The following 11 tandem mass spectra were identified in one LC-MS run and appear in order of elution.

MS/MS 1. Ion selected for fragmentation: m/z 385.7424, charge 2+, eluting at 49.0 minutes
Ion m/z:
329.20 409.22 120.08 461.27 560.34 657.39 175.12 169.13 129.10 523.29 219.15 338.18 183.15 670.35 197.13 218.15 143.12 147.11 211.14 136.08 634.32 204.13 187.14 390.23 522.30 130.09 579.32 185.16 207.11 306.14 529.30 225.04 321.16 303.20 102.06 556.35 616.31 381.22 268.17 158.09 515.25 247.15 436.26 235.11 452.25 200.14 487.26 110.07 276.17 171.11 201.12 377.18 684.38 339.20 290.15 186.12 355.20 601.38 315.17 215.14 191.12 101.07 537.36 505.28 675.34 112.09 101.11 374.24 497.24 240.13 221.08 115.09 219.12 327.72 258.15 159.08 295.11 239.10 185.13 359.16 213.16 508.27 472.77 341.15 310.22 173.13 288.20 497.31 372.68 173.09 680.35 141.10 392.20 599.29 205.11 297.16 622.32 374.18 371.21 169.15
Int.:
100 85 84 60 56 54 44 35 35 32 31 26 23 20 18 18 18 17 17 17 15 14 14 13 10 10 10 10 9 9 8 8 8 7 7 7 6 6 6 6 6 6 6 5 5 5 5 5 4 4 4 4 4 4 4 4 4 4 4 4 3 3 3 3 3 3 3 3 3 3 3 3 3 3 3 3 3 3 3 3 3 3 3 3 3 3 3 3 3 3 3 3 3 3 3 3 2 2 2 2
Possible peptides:
* LPVASVGK (prob. 0.99)
Elemental formula: C35H63N9O10
Mass error: +0.6 ppm
Backbone bonds with an ion: 7 of 7
Order not fixed by the main ion series: none
Fragment matches: 101.11 (imm. K), 129.10 (y1-18), 130.09 (y1-17), 147.11 (y1), 183.15 (a2), 186.12 (y2-18), 204.13 (y2), 211.14 (b2), 240.13 (int. VAS-18), 258.15 (int. VAS), 268.17 (int. PVA), 303.20 (y3), 310.22 (b3), 329.20 (y7^2), 355.20 (int. PVAS), 390.23 (y4), 461.27 (y5), 560.34 (y6), 657.39 (y7)
Further peaks fit a co-eluting peptide: FKAETGIAYR, charge 3, m/z 385.88; its peaks: 175.12 (y1), 276.17 (b2), 338.18 (y2), 409.22 (y3), 522.30 (y4), 579.32 (y5), 634.32 (b6)

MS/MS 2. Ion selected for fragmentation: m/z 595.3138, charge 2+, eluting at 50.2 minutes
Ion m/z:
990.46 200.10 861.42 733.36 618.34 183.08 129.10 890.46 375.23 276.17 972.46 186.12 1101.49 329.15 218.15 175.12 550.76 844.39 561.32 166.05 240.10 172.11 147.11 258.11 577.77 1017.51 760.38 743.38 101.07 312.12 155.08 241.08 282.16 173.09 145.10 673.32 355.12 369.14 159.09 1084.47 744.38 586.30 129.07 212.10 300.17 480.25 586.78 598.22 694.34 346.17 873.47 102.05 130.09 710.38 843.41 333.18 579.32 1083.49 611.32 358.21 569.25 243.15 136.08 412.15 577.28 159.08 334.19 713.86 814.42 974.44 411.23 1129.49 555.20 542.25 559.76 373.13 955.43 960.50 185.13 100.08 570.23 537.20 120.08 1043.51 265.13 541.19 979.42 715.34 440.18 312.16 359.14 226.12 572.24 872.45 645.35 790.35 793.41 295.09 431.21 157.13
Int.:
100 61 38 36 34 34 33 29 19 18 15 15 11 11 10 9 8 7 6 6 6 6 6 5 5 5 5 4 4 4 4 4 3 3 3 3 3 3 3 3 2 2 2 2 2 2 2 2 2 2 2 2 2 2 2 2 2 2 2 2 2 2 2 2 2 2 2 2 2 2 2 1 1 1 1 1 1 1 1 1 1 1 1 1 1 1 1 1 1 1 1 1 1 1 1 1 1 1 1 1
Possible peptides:
* GGGKPVDVFDAK (prob. 0.90)
Elemental formula: C53H84N14O17
Mass error: -0.7 ppm
Backbone bonds with an ion: 8 of 11
Order not fixed by the main ion series: G1-K4
Fragment matches: 120.08 (imm. F), 129.10 (y1-18), 130.09 (y1-17), 147.11 (y1), 218.15 (y2), 282.16 (b4-18), 300.17 (b4), 333.18 (y3), 480.25 (y4), 579.32 (y5), 611.32 (b7), 694.34 (y6), 710.38 (b8), 793.41 (y7), 872.45 (y8-18), 890.46 (y8), 955.43 (b10-17), 972.46 (b10), 1043.51 (b11)
Further peaks fit a co-eluting peptide: AQEQDGWVTR, charge 2, m/z 595.28; its peaks: 175.12 (y1), 200.10 (b2), 276.17 (y2), 329.15 (b3), 375.23 (y3), 561.32 (y4), 618.34 (y5), 733.36 (y6), 861.42 (y7), 990.46 (y8)

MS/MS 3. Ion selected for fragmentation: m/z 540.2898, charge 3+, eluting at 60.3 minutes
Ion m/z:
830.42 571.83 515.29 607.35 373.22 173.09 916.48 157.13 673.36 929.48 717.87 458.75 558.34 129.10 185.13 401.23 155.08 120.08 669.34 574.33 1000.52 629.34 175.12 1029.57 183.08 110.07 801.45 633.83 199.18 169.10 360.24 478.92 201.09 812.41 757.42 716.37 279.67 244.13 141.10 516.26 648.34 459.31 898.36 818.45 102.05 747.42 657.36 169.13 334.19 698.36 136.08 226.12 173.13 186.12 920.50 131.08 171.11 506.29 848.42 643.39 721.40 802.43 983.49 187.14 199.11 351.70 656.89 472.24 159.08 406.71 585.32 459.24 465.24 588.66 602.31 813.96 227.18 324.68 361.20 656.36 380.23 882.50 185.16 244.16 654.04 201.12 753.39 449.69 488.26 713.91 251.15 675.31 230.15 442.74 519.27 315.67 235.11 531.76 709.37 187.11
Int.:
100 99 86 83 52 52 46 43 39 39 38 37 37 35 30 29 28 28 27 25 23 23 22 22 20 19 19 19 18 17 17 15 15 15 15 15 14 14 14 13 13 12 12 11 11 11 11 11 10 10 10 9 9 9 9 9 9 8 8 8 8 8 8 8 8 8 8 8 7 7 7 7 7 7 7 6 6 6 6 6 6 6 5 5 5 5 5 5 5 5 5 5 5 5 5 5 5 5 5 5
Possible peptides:
* IAPATQYDVESIRR (prob. 0.90)
Elemental formula: C70H115N21O23
Mass error: +0.1 ppm
Backbone bonds with an ion: 7 of 13
Order not fixed by the main ion series: T5-Q6, Y7-D8, V9-R13
Fragment matches: 102.05 (imm. E), 136.08 (imm. Y), 157.13 (a2), 175.12 (y1), 185.13 (b2), 380.23 (y6^2), 478.92 (y12^3), 519.27 (y8^2), 633.83 (y10^2), 669.34 (y11^2), 717.87 (y12^2), 753.39 (y13^2)
Further peaks fit a co-eluting peptide: EAPVHLSNVAIIDKDGKPTR, charge 4, m/z 540.80; its peaks: 201.09 (b2), 373.22 (y3), 558.34 (y5), 673.36 (y6), 801.45 (y7), 848.42 (b8), 916.48 (y8), 1029.57 (y9)

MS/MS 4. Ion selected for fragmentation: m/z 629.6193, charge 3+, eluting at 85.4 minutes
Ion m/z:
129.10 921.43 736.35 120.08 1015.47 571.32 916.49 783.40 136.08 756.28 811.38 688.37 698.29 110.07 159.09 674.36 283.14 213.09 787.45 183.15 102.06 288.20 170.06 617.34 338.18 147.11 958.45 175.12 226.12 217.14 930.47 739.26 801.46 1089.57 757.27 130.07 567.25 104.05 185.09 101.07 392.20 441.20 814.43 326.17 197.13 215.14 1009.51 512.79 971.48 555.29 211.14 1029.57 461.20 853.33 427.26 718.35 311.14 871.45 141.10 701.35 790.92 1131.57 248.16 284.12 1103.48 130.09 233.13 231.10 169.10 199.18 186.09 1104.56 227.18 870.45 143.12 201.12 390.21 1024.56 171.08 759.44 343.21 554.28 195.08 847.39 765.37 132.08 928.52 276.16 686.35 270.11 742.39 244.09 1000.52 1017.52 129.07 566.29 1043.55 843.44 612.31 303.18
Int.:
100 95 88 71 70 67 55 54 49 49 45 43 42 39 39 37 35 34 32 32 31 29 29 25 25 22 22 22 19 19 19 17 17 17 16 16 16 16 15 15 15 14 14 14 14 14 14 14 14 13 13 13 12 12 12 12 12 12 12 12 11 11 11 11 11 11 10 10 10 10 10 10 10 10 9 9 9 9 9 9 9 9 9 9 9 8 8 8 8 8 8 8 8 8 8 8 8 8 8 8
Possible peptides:
* FYSDENPIGQPSFEEK (prob. 0.90)
Elemental formula: C85H119N19O30
Mass error: -0.5 ppm
Backbone bonds with an ion: 6 of 15
Order not fixed by the main ion series: F1-Y2, S3-N6, P7-I8, G9-Q10, P11-E14
Fragment matches: 101.07 (imm. Q), 102.06 (imm. E), 120.08 (imm. F), 129.10 (y1-18), 130.09 (y1-17), 136.08 (imm. Y), 147.11 (y1), 276.16 (y2), 283.14 (a2), 311.14 (b2), 461.20 (int. PSFE), 566.29 (y10^2), 718.35 (y6-18), 736.35 (y6), 739.26 (b6-17), 756.28 (b6), 921.43 (y8), 1131.57 (y10)
Further peaks fit a co-eluting peptide: ETLDLANLSGAR, charge 2, m/z 630.33; its peaks: 175.12 (y1), 231.10 (b2), 303.18 (y3), 390.21 (y4), 617.34 (y6), 688.37 (y7), 801.46 (y8), 916.49 (y9), 1029.57 (y10)

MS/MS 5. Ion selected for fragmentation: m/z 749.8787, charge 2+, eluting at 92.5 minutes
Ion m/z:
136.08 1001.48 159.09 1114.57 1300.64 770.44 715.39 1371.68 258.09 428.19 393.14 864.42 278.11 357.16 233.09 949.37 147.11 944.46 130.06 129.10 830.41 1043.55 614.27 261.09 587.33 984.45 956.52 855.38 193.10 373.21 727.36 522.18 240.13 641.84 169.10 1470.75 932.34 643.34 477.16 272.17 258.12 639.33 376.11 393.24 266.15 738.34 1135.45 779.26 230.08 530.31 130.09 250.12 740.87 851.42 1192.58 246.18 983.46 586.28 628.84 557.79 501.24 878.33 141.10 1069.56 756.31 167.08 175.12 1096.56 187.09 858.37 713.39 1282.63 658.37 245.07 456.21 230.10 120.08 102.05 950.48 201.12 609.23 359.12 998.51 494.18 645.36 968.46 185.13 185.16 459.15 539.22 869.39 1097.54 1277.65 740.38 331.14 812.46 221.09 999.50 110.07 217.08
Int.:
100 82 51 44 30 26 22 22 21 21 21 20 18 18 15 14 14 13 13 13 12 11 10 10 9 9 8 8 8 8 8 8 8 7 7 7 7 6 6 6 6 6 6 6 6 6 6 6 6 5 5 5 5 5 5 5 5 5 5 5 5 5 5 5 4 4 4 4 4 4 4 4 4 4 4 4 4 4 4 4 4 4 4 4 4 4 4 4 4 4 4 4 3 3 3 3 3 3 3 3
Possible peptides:
* TDPAASWPADLQVK (prob. 0.90)
Elemental formula: C67H103N17O22
Mass error: -2.3 ppm
Backbone bonds with an ion: 6 of 13
Order not fixed by the main ion series: T1-D2, P3-A5, P8-Q12
Fragment matches: 129.10 (y1-18), 130.09 (y1-17), 147.11 (y1), 159.09 (imm. W), 217.08 (b2), 246.18 (y2), 456.21 (b5), 641.84 (y12^2), 740.87 (prec-18^2), 770.44 (y7), 956.52 (y8), 1043.55 (y9)
Further peaks fit a co-eluting peptide: YNDEPC[Carbamidomethyl]VAWLGNDGAGHFVK, charge 3, m/z 750.34; its peaks: 278.11 (b2), 393.14 (b3), 522.18 (b4), 530.31 (y4), 587.33 (y5), 658.37 (y6), 715.39 (y7), 779.26 (b6), 830.41 (y8), 878.33 (b7), 944.46 (y9), 949.37 (b8), 1001.48 (y10), 1114.57 (y11), 1135.45 (b9), 1300.64 (y12), 1371.68 (y13), 1470.75 (y14)

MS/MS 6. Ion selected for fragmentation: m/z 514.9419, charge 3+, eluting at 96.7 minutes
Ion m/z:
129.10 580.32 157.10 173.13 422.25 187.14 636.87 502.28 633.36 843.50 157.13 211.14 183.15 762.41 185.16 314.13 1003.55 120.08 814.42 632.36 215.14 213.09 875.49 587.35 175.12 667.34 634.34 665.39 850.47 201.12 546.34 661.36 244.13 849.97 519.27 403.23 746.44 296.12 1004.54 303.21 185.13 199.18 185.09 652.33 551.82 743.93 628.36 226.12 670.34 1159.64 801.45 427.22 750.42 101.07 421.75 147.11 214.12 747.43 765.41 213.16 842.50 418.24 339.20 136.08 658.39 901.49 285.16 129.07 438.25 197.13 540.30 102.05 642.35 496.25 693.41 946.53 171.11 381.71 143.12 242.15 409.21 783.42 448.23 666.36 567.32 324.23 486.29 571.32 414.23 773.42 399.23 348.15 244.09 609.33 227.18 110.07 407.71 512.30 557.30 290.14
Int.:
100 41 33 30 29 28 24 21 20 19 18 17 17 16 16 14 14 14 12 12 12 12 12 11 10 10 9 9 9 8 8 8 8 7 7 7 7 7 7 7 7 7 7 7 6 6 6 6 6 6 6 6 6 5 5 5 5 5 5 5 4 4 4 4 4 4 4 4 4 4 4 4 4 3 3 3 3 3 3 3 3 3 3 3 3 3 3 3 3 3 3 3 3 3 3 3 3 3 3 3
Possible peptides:
* QLADITGADAALIDR (prob. 0.90)
Elemental formula: C65H111N19O24
Mass error: -0.7 ppm
Backbone bonds with an ion: 8 of 14
Taxon: Rhizobium johnstonii
Order not fixed by the main ion series: Q1-L2, A3-T6, G7-A8, A11-L12
Fragment matches: 101.07 (a1), 175.12 (y1), 242.15 (b2), 290.14 (y2), 403.23 (y3), 587.35 (y5), 642.35 (b6), 658.39 (y6), 773.42 (y7), 901.49 (y9)

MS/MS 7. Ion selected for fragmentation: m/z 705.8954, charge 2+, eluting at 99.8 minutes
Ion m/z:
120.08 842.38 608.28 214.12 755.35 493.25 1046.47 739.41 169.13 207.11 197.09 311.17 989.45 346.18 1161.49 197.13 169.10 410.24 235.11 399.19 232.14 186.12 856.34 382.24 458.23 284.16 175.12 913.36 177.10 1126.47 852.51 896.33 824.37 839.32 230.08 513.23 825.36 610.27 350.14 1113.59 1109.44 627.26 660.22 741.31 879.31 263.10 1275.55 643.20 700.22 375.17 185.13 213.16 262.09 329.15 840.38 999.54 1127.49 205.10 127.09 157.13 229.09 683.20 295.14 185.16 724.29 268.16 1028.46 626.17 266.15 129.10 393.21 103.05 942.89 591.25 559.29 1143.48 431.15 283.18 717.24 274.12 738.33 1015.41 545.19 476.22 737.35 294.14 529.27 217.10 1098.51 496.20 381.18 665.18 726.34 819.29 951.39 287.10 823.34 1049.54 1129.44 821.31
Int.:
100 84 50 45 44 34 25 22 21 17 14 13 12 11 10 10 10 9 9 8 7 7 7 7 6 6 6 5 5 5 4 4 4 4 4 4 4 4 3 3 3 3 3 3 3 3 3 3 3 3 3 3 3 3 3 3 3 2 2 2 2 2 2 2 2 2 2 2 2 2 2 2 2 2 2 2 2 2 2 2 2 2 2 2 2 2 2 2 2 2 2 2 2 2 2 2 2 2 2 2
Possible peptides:
* ALINM[Oxidation]LPLAPGER (prob. 0.90)
Elemental formula: C62H107N17O18S
Mass error: +4.4 ppm
Backbone bonds with an ion: 8 of 12
Order not fixed by the main ion series: A1-L2, P7-L8, P10-E12
Fragment matches: 157.13 (a2), 175.12 (y1), 185.13 (b2), 458.23 (y4), 529.27 (y5), 559.29 (b5), 739.41 (y7), 852.51 (y8), 999.54 (y9), 1113.59 (y10)
Further peaks fit a co-eluting peptide: VNPVSDNNNDGFSFDFNGR, charge 3, m/z 705.64; its peaks: 214.12 (b2), 232.14 (y2), 311.17 (b3), 346.18 (y3), 410.24 (b4), 493.25 (y4), 608.28 (y5), 726.34 (b7), 755.35 (y6), 840.38 (b8), 842.38 (y7), 989.45 (y8), 1046.47 (y9), 1126.47 (b11), 1161.49 (y10)

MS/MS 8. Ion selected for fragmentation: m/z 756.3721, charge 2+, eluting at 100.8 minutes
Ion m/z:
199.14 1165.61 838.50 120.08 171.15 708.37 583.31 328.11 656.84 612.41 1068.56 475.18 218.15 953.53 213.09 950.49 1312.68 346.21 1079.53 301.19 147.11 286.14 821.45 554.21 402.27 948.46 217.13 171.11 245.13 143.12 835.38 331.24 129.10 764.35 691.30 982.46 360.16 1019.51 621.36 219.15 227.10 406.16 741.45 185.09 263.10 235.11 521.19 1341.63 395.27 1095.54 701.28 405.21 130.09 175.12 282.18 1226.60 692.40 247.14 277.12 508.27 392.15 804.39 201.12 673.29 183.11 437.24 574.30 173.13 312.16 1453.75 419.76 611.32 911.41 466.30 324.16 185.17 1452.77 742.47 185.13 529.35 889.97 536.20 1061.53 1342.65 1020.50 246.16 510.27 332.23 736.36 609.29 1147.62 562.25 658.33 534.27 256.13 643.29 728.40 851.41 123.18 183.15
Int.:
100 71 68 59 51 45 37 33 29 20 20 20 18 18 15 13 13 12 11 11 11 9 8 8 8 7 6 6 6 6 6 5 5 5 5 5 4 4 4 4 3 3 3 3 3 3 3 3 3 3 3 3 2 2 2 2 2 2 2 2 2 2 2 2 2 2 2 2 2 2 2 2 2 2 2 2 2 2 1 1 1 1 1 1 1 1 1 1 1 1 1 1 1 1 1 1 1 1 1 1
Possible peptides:
* GLDFEEIPTTYAR (prob. 0.99)
Elemental formula: C68H102N16O23
Mass error: -0.5 ppm
Backbone bonds with an ion: 10 of 12
Order not fixed by the main ion series: G1-L2, T10-Y11
Fragment matches: 120.08 (imm. F), 143.12 (a2), 171.11 (b2), 175.12 (y1), 246.16 (y2), 286.14 (b3), 392.15 (int. DFE), 406.16 (int. FEE), 510.27 (y4), 521.19 (int. DFEE), 562.25 (b5), 611.32 (y5), 673.29 (b6-18), 691.30 (b6), 708.37 (y6), 804.39 (b7), 821.45 (y7), 950.49 (y8), 1061.53 (y9-18), 1079.53 (y9), 1226.60 (y10), 1341.63 (y11)
Further peaks fit a co-eluting peptide: VVFPDDPEPIAIAK, charge 2, m/z 755.91; its peaks: 147.11 (y1), 199.14 (b2), 218.15 (y2), 331.24 (y3), 346.21 (b3), 402.27 (y4), 612.41 (y6), 741.45 (y7), 838.50 (y8), 953.53 (y9), 1068.56 (y10), 1165.61 (y11), 1312.68 (y12)

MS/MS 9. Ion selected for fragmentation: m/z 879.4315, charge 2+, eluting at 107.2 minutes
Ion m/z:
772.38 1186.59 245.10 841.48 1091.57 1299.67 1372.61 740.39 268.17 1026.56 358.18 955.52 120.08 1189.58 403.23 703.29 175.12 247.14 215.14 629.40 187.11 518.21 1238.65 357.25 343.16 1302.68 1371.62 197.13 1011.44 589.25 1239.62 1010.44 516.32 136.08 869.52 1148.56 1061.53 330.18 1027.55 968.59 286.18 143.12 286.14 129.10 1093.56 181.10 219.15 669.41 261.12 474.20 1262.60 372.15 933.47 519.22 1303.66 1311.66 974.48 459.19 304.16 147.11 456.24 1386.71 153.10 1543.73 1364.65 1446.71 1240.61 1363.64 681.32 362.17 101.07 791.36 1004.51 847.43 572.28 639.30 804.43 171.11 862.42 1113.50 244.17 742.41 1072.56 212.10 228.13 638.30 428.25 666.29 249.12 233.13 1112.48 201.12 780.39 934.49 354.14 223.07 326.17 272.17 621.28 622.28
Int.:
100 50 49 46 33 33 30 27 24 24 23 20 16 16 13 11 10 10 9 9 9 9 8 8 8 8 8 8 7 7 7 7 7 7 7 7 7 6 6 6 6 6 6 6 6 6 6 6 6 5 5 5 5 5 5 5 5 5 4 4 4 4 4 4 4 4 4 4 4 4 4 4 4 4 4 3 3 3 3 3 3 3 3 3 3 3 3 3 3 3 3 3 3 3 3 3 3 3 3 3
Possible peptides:
* DVPM[Oxidation]IC[Carbamidomethyl]ANPDLIVER (prob. 0.99)
Elemental formula: C74H124N20O25S2
Mass error: -0.2 ppm
Backbone bonds with an ion: 12 of 14
Order not fixed by the main ion series: D1-V2, P9-D10
Fragment matches: 175.12 (y1), 187.11 (a2), 304.16 (y2), 326.17 (int. PDL), 358.18 (int. PM[Oxidation]I), 403.23 (y3), 459.19 (b4), 516.32 (y4), 518.21 (int. PM[Oxidation]IC[Carbamidomethyl]), 572.28 (b5), 589.25 (int. PM[Oxidation]IC[Carbamidomethyl]A), 629.40 (y5), 703.29 (int. PM[Oxidation]IC[Carbamidomethyl]AN), 740.39 (y13-64^2), 772.38 (y13^2), 841.48 (y7), 847.43 (prec-64^2), 955.52 (y8), 1026.56 (y9), 1186.59 (y10), 1299.67 (y11), 1446.71 (y12)
Further peaks fit a co-eluting peptide: DIM[Oxidation]TTNVVSIGPAVGIR, charge 2, m/z 879.98; its peaks: 669.41 (y7), 791.36 (b7), 869.52 (y9), 968.59 (y10)

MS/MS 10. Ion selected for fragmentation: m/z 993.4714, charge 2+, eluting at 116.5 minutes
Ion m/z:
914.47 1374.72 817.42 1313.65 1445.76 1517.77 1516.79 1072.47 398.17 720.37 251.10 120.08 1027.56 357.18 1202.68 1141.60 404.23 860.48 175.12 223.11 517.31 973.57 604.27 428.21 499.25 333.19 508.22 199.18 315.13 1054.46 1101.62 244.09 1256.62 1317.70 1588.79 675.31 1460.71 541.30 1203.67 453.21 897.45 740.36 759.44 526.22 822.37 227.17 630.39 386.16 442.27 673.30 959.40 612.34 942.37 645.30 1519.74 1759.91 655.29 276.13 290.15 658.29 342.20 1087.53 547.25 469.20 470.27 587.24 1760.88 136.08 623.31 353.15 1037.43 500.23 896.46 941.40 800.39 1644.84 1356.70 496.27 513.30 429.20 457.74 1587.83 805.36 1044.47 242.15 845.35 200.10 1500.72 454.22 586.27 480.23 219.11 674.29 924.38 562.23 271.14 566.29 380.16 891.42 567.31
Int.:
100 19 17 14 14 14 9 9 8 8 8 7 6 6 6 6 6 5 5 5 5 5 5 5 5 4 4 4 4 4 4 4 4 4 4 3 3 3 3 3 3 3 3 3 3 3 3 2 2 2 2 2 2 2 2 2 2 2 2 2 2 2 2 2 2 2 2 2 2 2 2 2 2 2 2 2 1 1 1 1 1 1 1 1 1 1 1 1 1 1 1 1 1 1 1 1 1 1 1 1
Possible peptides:
* SYFAGFGDNLPPPGLYDR (prob. 0.99)
Elemental formula: C93H128N22O27
Mass error: -1.9 ppm
Backbone bonds with an ion: 16 of 17
Order not fixed by the main ion series: S1-Y2
Fragment matches: 120.08 (imm. F), 136.08 (imm. Y), 175.12 (y1), 219.11 (int. FA), 223.11 (a2), 251.10 (b2), 276.13 (int. FAG), 290.15 (y2), 380.16 (b3-18), 398.17 (b3), 453.21 (y3), 469.20 (b4), 508.22 (b5-18), 526.22 (b5), 566.29 (y4), 623.31 (y5), 645.30 (a6), 655.29 (b6-18), 673.30 (b6), 720.37 (y6), 800.39 (y7-17), 817.42 (y7), 845.35 (b8), 896.46 (y8-18), 897.45 (y8-17), 914.47 (y8), 959.40 (b9), 1027.56 (y9), 1044.47 (a10), 1054.46 (b10-18), 1072.47 (b10), 1141.60 (y10), 1256.62 (y11), 1313.65 (y12), 1460.71 (y13), 1500.72 (y14-17), 1588.79 (y15)
Further peaks fit a co-eluting peptide: ILDGAAAGDTQLTEILAGTR, charge 2, m/z 993.54; its peaks: 227.17 (b2), 333.19 (y3), 342.20 (b3), 404.23 (y4), 517.31 (y5), 612.34 (b7), 630.39 (y6), 759.44 (y7), 860.48 (y8), 973.57 (y9), 1101.62 (y10), 1202.68 (y11), 1317.70 (y12), 1374.72 (y13), 1445.76 (y14), 1516.79 (y15), 1587.83 (y16)

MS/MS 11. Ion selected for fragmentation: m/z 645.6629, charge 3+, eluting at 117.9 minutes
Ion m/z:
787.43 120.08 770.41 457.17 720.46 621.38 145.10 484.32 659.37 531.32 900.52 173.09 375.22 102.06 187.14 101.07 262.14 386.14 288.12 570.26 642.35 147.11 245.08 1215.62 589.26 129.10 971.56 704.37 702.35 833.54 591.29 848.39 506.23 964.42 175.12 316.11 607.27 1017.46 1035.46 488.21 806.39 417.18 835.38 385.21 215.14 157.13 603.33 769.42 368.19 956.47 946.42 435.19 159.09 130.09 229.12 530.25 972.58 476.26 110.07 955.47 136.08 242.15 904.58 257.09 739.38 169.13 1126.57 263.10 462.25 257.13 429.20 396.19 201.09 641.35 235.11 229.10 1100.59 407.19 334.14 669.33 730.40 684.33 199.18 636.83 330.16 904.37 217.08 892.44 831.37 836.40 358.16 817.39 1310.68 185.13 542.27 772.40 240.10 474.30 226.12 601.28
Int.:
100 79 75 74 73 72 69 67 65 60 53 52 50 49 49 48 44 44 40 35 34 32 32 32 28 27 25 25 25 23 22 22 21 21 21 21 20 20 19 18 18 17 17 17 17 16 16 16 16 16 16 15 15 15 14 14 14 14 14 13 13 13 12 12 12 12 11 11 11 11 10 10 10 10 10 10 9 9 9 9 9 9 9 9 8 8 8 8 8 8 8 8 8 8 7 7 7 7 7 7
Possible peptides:
* TADFATIDEAIQQGVLDK (prob. 0.99)
Elemental formula: C84H135N21O31
Mass error: +1.9 ppm
Backbone bonds with an ion: 16 of 17
Order not fixed by the main ion series: T1-A2
Fragment matches: 101.07 (imm. Q), 102.06 (imm. E), 120.08 (imm. F), 129.10 (y1-18), 130.09 (y1-17), 145.10 (a2), 147.11 (y1), 157.13 (int. AI-28), 173.09 (b2), 185.13 (int. AI), 187.14 (int. TI-28), 201.09 (int. EA), 215.14 (int. TI), 217.08 (int. DE-28), 235.11 (int. DF-28), 242.15 (int. IQ), 245.08 (int. DE), 257.13 (int. QQ), 262.14 (y2), 263.10 (int. DF), 288.12 (b3), 316.11 (int. DEA), 330.16 (int. TID), 334.14 (int. ADF), 375.22 (y3), 385.21 (y7-18^2), 407.19 (a4), 417.18 (b4-18), 429.20 (int. IDEA), 435.19 (b4), 474.30 (y4), 488.21 (b5-18), 506.23 (b5), 531.32 (y5), 589.26 (b6-18), 607.27 (b6), 642.35 (y6-17), 659.37 (y6), 702.35 (b7-18), 769.42 (y7-18), 770.41 (y7-17), 787.43 (y7), 835.38 (b8), 900.52 (y8), 946.42 (b9-18), 964.42 (b9), 971.56 (y9), 1017.46 (b10-18), 1035.46 (b10), 1100.59 (y10), 1215.62 (y11)

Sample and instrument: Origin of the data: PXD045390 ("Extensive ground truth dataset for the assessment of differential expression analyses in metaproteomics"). Protein cleavage by trypsin. Which instrument and fragmentation? Orbitrap Exploris 480 and HCD.